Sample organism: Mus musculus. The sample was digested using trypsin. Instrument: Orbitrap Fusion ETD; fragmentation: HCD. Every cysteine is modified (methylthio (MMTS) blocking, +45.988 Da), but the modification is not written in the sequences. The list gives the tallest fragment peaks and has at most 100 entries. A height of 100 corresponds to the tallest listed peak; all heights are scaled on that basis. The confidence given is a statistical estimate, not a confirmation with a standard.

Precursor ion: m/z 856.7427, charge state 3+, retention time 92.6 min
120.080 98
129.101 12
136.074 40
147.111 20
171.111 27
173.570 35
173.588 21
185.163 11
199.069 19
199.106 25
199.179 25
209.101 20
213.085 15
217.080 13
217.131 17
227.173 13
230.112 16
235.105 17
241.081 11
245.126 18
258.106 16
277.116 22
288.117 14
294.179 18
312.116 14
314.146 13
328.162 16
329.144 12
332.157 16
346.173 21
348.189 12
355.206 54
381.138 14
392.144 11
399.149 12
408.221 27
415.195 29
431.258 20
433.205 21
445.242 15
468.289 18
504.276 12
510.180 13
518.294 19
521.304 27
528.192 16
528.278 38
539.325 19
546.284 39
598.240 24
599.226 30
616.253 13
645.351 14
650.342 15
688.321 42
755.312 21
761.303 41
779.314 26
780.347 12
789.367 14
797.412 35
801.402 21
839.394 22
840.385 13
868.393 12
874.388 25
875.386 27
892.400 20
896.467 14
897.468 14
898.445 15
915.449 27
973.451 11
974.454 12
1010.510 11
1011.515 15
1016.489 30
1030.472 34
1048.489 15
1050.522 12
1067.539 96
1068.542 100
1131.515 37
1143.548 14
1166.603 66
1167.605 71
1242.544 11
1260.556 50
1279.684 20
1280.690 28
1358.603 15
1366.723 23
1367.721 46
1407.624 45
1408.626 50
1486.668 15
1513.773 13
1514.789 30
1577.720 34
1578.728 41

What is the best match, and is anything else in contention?
QEASEAYLVGLFEDTNLCAIHAK [confident]

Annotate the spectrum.
147.111  y1
355.206  y3
468.289  y4
539.325  y5
688.321  y6
801.402  y7
915.449  y8
1016.489  y9
1131.515  y10
1260.556  y11
1407.624  y12
1577.720  y14
789.367  y14++
258.106  b2
329.144  b3
616.253  b6
779.314  b7
892.400  b8
1048.489  b10
129.101  y1-H2O
1242.544  y11-H2O
241.081  b2-NH3
312.116  b3-NH3
399.149  b4-NH3
528.192  b5-NH3
598.240  b6-H2O
599.226  b6-NH3
761.303  b7-H2O
874.388  b8-H2O
973.451  b9-H2O
1030.472  b10-H2O
1143.548  b11-H2O
230.112  a2
288.117  int(EAS)
348.189  int(AYL)
392.144  int(FED)
120.080  imm F
136.074  imm Y
875.386  b8-H2O isotope
974.454  b9-H2O isotope
1408.626  y12 isotope
1578.728  y14 isotope